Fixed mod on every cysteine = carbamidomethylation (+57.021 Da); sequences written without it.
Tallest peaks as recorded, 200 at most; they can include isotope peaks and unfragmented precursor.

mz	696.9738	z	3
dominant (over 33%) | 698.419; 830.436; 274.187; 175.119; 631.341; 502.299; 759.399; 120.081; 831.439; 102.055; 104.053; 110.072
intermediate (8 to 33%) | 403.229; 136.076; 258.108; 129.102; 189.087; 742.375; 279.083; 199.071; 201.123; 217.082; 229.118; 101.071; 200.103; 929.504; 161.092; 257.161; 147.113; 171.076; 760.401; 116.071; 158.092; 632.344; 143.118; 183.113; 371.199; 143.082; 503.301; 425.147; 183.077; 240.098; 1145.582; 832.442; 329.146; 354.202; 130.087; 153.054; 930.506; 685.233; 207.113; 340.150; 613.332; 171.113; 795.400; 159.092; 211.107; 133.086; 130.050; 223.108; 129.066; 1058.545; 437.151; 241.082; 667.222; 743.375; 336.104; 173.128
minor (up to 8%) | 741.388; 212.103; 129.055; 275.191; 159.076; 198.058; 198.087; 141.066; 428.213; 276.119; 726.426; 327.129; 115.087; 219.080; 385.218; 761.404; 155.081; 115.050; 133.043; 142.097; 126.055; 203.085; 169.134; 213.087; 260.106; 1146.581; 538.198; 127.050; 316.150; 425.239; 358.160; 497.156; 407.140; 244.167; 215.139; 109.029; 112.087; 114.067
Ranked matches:
1. TSSMMM[Oxidation]MGASEVAQEVEVR (prob. 0.80)
2. TSSMM[Oxidation]MMGASEVAQEVEVR (prob. 0.10)
Precursor neutral mass: 2087.900 Da
Identified fragments, taking the likeliest candidate: 101.071 immonium Q | 102.055 immonium E | 104.053 immonium M | 112.087 immonium R-NH3 | 129.066 GA internal | 141.066 AS-H2O internal | 143.118 VA-CO internal | 158.092 y(1)-NH3 | 159.076 AS internal | 161.092 a(2) | 171.076 b(2)-H2O | 171.113 VA internal | 175.119 y(1) | 189.087 b(2) | 199.071 SE-H2O internal | 200.103 AQ internal | 201.123 EV-CO internal | 211.107 EV-H2O internal | 217.082 SE internal | 219.080 SM internal | 229.118 EV internal | 257.161 y(2)-NH3 | 258.108 b(3)-H2O | 260.106 MGA internal | 274.187 y(2) | 275.191 y(2) isotope | 276.119 b(3) | 279.083 MM[Oxidation] internal | 316.150 SEV internal | 329.146 AQE internal | 336.104 M[Oxidation]MG internal | 340.150 EVE-H2O internal | 358.160 EVE internal | 371.199 y(6)-H2O^2+ | 385.218 y(3)-H2O | 403.229 y(3) | 407.140 M[Oxidation]MGA internal | 428.213 EVAQ internal | 437.151 SSMM internal | 497.156 SMMM[Oxidation] internal | 502.299 y(4) | 503.301 y(4) isotope | 538.198 b(5) | 613.332 y(5)-H2O | 631.341 y(5) | 632.344 y(5) isotope | 667.222 b(6)-H2O | 685.233 b(6) | 741.388 y(6)-H2O | 742.375 y(6)-NH3 | 743.375 y(6)-NH3 isotope | 759.399 y(6) | 760.401 y(6) isotope | 761.404 y(6) 2nd isotope | 830.436 y(7) | 831.439 y(7) isotope | 832.442 y(7) 2nd isotope | 929.504 y(8) | 930.506 y(8) isotope | 1058.545 y(9) | 1145.582 y(10) | 1146.581 y(10) isotope

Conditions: organism=Rattus norvegicus. The peptides result from digestion with trypsin.